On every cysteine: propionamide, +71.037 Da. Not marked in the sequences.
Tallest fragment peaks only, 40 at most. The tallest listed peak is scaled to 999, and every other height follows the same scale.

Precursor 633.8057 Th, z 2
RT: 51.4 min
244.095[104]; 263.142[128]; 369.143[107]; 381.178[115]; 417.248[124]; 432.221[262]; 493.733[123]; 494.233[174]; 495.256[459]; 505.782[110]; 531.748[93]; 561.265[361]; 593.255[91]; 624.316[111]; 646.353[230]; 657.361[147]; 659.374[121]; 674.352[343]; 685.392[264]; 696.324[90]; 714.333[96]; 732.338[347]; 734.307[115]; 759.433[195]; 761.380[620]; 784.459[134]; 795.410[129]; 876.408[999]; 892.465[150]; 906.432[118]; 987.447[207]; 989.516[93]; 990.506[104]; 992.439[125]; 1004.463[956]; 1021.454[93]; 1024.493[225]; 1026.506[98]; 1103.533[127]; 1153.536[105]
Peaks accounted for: 876.408 -> y8; 1004.463 -> y9; 761.380 -> y7; 561.265 -> y5; 674.352 -> y6; 432.221 -> y4; 987.447 -> y9-NH3; 263.142 -> b2; 1103.533 -> y10; 493.733 -> y9-H2O++; 244.095 -> int(QD); 1021.454 -> b9; 593.255 -> b5
Candidates, best first: {"YVQDSLEGEAR": 0.99}
Theoretical neutral mass: 1265.5888 Da; Matched intensity: 51%; Cleavages seen: 8 of 10; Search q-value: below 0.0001; Observed mass: 1265.597 Da; Order taken from the database: G8-E9, A10-R11

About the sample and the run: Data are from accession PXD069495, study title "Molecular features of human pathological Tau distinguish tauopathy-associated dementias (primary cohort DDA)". This one is from Homo sapiens. Conditions of this sample: material: cerebral cortex; clinical group: Alzheimer disease; extract: sarkosyl-insoluble fraction. Protein digestion was performed with trypsin. Acquired on timsTOF Pro.